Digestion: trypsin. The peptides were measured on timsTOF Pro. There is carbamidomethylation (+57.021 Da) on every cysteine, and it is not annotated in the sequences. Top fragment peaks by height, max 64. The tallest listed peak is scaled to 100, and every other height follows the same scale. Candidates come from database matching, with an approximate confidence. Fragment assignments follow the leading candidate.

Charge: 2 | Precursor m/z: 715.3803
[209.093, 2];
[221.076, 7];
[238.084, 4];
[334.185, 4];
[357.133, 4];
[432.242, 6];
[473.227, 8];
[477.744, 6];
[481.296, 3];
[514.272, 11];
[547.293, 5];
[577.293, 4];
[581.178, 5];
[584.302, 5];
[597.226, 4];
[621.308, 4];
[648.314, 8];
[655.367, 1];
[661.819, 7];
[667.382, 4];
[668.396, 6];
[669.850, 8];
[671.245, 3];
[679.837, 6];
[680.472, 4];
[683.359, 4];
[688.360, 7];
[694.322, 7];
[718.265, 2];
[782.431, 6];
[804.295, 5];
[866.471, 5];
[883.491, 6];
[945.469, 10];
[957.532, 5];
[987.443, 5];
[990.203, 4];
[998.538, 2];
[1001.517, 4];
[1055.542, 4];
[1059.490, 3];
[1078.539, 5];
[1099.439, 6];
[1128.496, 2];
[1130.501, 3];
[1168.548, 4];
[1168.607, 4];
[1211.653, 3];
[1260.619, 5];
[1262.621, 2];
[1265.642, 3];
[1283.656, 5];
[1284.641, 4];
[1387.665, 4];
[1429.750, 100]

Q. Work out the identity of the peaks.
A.
mz,ion
432.24,y4
648.31,y6 +TD
957.53,y9 +PLV
473.23,b4
683.36,b6 +PL
782.43,b7 +V
883.49,b8 +T
1055.54,b10 +DG
1168.61,b11 +I
1283.66,b12 +D
866.47,b8-NH3
1265.64,b12-H2O
655.37,a6
1429.75,precursor

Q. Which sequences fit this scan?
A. VCGRPLVTDGIDK
Match probability: 99%

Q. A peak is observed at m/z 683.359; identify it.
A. Assignment for m/z 683.359: b6, i.e. the first 6 residues (VCGRPL), charge 1+.

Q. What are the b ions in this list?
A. b4, b6, b7, b8, b10, b11 and b12.

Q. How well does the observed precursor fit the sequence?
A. Expected m/z 715.3770; deviation +4.6 ppm.

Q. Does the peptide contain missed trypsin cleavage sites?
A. Zero missed sites.